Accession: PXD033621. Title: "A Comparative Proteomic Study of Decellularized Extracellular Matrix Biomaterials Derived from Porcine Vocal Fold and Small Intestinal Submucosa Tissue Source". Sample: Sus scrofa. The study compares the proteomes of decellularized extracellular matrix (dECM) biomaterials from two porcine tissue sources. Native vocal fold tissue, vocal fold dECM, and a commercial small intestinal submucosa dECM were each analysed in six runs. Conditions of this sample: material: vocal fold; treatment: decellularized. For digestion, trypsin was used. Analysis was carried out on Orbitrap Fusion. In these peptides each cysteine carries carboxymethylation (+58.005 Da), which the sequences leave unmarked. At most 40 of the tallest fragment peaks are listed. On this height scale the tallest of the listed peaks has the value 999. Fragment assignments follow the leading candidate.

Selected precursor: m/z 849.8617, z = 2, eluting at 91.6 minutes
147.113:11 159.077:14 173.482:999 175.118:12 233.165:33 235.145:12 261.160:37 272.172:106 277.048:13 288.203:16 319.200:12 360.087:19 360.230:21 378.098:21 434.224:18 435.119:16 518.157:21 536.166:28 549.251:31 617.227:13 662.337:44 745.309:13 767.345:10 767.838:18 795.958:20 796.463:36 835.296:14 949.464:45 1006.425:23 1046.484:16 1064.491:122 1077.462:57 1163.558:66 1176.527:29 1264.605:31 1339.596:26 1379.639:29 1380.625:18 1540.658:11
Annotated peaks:
147.11 → y1
319.20 → y3
434.22 → y4
549.25 → y5
662.34 → y6
949.46 → y8
1064.49 → y9
1163.56 → y10
1264.61 → y11
1379.64 → y12
1540.66 → y13
159.08 → b2
435.12 → b4
536.17 → b5
1046.48 → y9-H2O
518.16 → b5-H2O
617.23 → b6-H2O
360.09 → int. CDT-H2O
378.10 → int. CDT
Peptide matches:
* SACDTVDTWLDDTAK (confidence 0.99)
Elemental formula: C70H107N17O30S | Calculated monoisotopic mass: 1697.7090 Da | Mass error: -0.1 ppm | Share of listed intensity explained: 27% | Backbone bonds with an ion: 11 of 14 | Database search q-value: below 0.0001 | Residues whose order the peaks leave open: S1-A2, T8-W9, T13-A14